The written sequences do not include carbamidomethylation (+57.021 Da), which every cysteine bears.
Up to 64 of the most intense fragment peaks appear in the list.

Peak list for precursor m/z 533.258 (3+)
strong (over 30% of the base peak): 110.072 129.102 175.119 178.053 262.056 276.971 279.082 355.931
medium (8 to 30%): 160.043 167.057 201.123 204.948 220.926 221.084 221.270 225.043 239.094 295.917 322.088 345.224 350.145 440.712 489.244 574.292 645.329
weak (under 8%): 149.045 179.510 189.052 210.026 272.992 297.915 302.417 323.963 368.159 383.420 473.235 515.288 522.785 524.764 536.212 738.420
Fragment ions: y1 175.119, y3 345.224, y5 574.292, y6 645.329, y9^2+ 473.235, y10^2+ 522.785, b3 368.159, b3-H2O 350.145, b5-H2O 536.212, imm(H) 110.072
Call: ETHADVGDKANDGLR
Match probability: 99%
Alternatives: none found
Modifications: none | Formula: C64H104N22O26 | Calculated monoisotopic mass: 1596.7492 Da | Matched intensity: 23% | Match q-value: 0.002 | Order not fixed by the main ion series: E1-H3, A4-D5, G7-K9, N11-D12, G13-L14

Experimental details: Proteolysis was carried out with trypsin. What were the spectra measured on? Orbitrap Fusion. Processing: isotope clusters collapsed and converted to charge 1; other peaks left as measured.